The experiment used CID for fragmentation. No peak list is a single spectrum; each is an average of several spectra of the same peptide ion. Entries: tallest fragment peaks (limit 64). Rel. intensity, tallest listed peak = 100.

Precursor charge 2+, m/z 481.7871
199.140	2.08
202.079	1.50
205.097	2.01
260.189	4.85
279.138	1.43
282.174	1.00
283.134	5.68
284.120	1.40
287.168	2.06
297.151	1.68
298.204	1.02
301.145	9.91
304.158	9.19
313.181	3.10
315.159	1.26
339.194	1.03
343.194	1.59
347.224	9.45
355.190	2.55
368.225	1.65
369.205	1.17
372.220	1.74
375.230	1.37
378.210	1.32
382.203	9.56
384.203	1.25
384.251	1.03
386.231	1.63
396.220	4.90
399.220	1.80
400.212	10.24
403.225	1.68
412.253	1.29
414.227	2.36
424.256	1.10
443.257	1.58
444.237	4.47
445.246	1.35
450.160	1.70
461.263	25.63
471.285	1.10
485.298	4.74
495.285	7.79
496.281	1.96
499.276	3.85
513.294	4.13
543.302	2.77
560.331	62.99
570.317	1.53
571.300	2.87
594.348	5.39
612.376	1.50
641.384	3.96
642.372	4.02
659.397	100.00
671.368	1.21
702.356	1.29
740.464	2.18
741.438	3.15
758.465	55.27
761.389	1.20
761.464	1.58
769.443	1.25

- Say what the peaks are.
  260.189,y2 +IK
347.224,y3 +S
461.263,y4 +N
560.331,y5 +V
659.397,y6 +V
758.465,y7 +V
205.097,b2 +GF
304.158,b3 +V
403.225,b4 +V
443.257,y4-H2O
444.237,y4-NH3
543.302,y5-NH3
641.384,y6-H2O
642.372,y6-NH3
740.464,y7-H2O
741.438,y7-NH3
375.230,a4
199.140,int VV
202.079,int NS
283.134,int VNS-H2O
297.151,int NSI-H2O
298.204,int VVV
301.145,int VNS
313.181,int VVN
315.159,int NSI
400.212,int VVNS
412.253,int VVVN
414.227,int VNSI
445.246,y4-NH3 M+1

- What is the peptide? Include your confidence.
  GFVVVNSIK
ID confidence: 99%

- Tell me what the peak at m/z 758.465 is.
  It is y7 at m/z 758.465: the last 7 residues (VVVNSIK), charge 1+.